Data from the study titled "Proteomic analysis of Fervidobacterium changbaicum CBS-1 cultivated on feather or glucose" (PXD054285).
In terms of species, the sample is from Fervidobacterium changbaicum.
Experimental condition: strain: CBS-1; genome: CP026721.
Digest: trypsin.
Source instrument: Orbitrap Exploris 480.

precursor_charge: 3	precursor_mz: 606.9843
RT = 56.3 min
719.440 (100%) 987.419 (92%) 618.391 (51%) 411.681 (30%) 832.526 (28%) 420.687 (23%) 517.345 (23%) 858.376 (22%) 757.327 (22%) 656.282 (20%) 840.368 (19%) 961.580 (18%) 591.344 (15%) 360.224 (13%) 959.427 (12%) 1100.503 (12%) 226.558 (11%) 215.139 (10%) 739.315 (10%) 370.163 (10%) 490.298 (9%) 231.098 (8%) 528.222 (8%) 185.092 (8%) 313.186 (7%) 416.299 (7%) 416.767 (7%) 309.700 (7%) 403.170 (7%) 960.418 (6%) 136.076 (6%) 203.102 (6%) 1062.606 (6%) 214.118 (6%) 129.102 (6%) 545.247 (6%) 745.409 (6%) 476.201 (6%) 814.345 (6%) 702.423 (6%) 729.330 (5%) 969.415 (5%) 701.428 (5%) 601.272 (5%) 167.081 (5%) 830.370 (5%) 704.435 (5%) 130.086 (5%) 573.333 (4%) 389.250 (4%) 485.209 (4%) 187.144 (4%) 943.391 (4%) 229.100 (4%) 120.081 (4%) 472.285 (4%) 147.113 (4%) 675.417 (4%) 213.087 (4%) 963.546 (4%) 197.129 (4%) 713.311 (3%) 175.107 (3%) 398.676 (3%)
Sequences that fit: {"C(pyrocam)LRDQTTEITTTLRK": "70%"}
Measured neutral mass: 1817.931 Da
Peak identities: 129.102 -> y1-H2O; 130.086 -> y1-NH3; 147.113 -> y1; 175.107 -> int. TT-CO; 185.092 -> int. TT-H2O; 187.144 -> int. IT-CO; 197.129 -> int. IT-H2O; 203.102 -> int. TT; 213.087 -> int. TE-H2O; 215.139 -> int. IT; 229.100 -> a2; 231.098 -> int. TE; 309.700 -> y5++; 360.224 -> y6++; 370.163 -> b6-H2O++; 416.299 -> y3; 416.767 -> y7++; 420.687 -> b7-H2O++; 472.285 -> y8-H2O++; 485.209 -> b8-H2O++; 517.345 -> y4; 528.222 -> b4; 573.333 -> y10-H2O++; 618.391 -> y5; 656.282 -> b5; 701.428 -> y6-H2O; 719.440 -> y6; 729.330 -> a6; 739.315 -> b6-H2O; 757.327 -> b6; 832.526 -> y7; 840.368 -> b7-H2O; 858.376 -> b7; 959.427 -> a8; 969.415 -> b8-H2O; 987.419 -> b8; 1062.606 -> y9; 1100.503 -> b9